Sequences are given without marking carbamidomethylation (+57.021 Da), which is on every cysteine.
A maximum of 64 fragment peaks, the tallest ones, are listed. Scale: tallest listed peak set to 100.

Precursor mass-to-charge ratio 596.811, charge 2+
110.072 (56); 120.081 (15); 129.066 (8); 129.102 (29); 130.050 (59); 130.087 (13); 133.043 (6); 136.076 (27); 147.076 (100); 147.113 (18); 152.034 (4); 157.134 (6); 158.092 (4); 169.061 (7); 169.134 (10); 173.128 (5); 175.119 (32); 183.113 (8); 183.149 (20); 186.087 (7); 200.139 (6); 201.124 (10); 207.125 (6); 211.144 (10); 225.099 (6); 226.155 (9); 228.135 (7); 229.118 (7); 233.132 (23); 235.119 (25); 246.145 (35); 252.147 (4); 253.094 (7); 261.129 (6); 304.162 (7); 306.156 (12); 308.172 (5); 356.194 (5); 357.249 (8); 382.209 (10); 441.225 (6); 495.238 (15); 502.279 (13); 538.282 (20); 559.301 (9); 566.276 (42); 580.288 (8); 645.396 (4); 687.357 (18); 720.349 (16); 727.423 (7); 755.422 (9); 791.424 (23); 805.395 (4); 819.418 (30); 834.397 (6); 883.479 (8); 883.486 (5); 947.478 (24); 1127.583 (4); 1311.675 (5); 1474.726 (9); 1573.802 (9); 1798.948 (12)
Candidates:
1) M(+15.99)LPHAPGVQVQ [98%]
Molecular formula: C52H85N15O15S
Monoisotopic mass: 1191.6070 Da
Bond coverage: 7 of 10
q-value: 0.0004
Specificity: one end was not made by the enzyme
Residues the ladder does not order: M1-L2, P3-H4, P6-G7
Peak assignments:
110.072 (56) imm(H); 120.081 (15) ?; 129.066 (8) y1-H2O; 129.102 (29) ?; 130.050 (59) y1-NH3; 130.087 (13) ?; 133.043 (6) ?; 136.076 (27) ?; 147.076 (100) y1; 147.113 (18) ?; 152.034 (4) ?; 157.134 (6) ?; 158.092 (4) ?; 169.061 (7) ?; 169.134 (10) ?; 173.128 (5) ?; 175.119 (32) ?; 183.113 (8) ?; 183.149 (20) int(LP-CO); 186.087 (7) ?; 200.139 (6) ?; 201.124 (10) ?; 207.125 (6) int(PH-CO); 211.144 (10) int(LP); 225.099 (6) ?; 226.155 (9) ?; 228.135 (7) y2-H2O; 229.118 (7) y2-NH3; 233.132 (23) a2; 235.119 (25) int(PH); 246.145 (35) y2; 252.147 (4) ?; 253.094 (7) ?; 261.129 (6) b2; 304.162 (7) ?; 306.156 (12) int(PHA); 308.172 (5) ?; 356.194 (5) y3-H2O; 357.249 (8) ?; 382.209 (10) int(PGVQ); 441.225 (6) ?; 495.238 (15) b4; 502.279 (13) b5-CH4SO; 538.282 (20) a5; 559.301 (9) int(PHAPGV); 566.276 (42) b5; 580.288 (8) ?; 645.396 (4) ?; 687.357 (18) ?; 720.349 (16) b7; 727.423 (7) ?; 755.422 (9) b8-CH4SO; 791.424 (23) a8; 805.395 (4) ?; 819.418 (30) b8; 834.397 (6) ?; 883.479 (8) b9-CH4SO; 883.486 (5) ?; 947.478 (24) b9; 1127.583 (4) ?; 1311.675 (5) ?; 1474.726 (9) ?; 1573.802 (9) ?; 1798.948 (12) ?

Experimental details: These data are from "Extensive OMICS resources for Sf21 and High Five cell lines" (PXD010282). The study covers Spodoptera frugiperda and Trichoplusia ni. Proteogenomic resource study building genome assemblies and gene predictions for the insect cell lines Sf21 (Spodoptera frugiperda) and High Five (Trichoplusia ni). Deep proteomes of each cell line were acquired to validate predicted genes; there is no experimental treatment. The proteins had been digested by trypsin. Processing: isotope clusters collapsed and converted to charge 1; other peaks left as measured.